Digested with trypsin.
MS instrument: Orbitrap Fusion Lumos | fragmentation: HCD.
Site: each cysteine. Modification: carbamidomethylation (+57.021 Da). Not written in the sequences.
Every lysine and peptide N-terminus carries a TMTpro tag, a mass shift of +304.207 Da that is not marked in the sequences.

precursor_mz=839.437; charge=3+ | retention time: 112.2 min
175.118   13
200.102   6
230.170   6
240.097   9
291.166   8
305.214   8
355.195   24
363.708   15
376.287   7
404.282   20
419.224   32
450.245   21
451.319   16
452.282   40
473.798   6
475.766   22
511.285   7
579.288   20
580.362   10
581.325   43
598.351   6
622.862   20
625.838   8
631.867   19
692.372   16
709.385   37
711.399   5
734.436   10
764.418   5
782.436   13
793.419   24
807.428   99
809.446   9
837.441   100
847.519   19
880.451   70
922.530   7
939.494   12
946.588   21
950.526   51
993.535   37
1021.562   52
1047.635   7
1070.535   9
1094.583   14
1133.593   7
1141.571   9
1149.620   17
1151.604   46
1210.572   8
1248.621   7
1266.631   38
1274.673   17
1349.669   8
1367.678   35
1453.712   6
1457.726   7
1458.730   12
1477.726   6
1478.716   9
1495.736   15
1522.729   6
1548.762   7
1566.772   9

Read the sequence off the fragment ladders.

Precursor: m/z 839.437; charge: 3+; neutral mass: 2515.289 Da.

y ladder, starting at 19.018 for water plus a proton, read from the C-terminus:
y1 175.118: +156.100 = R
y3 450.245: +275.127 = a gap that fits F + Q (order open)
y4 579.288: +129.043 = E
y5 692.372: +113.084 = L/I
y6 793.419: +101.047 = T
y7 880.451: +87.032 = S
y8 993.535: +113.084 = L/I
y9 1094.583: +101.048 = T
y10 1151.604: +57.021 = G
y11 1266.631: +115.027 = D
y12 1367.678: +101.047 = T
y13 1495.736: +128.058 = Q
y14 1566.772: +71.036 = A
Last y ion to MH+: 949.52 = an open gap

Stepping through the b ions from the N-terminus, beginning from a proton (1.007):
b1 452.282: +451.275 = F with the terminal +304.21
b2 581.325: +129.043 = E
b3 709.385: +128.060 = Q
b4 837.441: +128.056 = Q
b5 950.526: +113.085 = L/I
b6 1021.562: +71.036 = A
b7 1149.620: +128.058 = Q

These singly charged ions give only part of the sequence: FEQQLAQTDGTLSTLE<275.127>R. Mass does not tell L from I, so L stands for either.

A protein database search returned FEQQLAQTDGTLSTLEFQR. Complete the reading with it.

The gap of 275.127 is FQ, calculated 275.127.
The peptide's calculated mass is 2515.288 Da.

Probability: 99%
Assigned peaks: 175.118 (y1), 450.245 (y3), 579.288 (y4), 692.372 (y5), 793.419 (y6), 880.451 (y7), 993.535 (y8), 1094.583 (y9), 1151.604 (y10), 1266.631 (y11), 1367.678 (y12), 1495.736 (y13), 1566.772 (y14), 452.282 (b1), 581.325 (b2), 709.385 (b3), 837.441 (b4), 950.526 (b5), 1021.562 (b6), 1149.620 (b7), 1133.593 (y10-H2O), 1248.621 (y11-H2O), 1349.669 (y12-H2O), 1477.726 (y13-H2O), 1478.716 (y13-NH3), 1548.762 (y14-H2O), 809.446 (a4), 922.530 (a5), 200.102 (int. AQ), 305.214 (cleaved tag)